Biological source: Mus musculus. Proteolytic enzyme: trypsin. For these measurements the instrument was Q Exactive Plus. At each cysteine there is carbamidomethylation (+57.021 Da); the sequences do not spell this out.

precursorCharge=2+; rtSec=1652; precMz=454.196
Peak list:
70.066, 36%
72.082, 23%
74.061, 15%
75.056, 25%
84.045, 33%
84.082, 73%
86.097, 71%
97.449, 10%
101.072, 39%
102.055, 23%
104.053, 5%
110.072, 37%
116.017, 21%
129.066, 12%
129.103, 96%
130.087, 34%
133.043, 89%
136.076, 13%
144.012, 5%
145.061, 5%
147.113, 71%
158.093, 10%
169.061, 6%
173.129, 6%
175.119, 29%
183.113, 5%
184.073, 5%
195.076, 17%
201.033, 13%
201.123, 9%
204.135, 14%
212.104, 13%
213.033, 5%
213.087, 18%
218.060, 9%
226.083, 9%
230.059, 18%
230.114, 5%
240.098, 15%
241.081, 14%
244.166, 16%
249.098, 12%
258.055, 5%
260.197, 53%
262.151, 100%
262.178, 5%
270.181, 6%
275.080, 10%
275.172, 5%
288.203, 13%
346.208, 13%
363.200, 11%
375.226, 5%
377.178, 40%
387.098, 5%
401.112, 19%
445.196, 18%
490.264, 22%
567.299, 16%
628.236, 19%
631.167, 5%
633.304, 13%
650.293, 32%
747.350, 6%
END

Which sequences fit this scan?
#1 CNEEDLK | 0.99

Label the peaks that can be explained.
m/z 84.045: imm. E-H2O
m/z 84.082: imm. K-NH3
m/z 86.097: imm. L/I
m/z 102.055: imm. E
m/z 129.103: y1-H2O
m/z 130.087: y1-NH3
m/z 133.043: a1
m/z 147.113: y1
m/z 258.055: b2-NH3
m/z 260.197: y2
m/z 275.080: b2
m/z 375.226: y3
m/z 387.098: b3-NH3
m/z 445.196: prec-H2O(2+)
m/z 631.167: b5-NH3
m/z 633.304: y5
m/z 747.350: y6

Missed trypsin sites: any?
None were missed.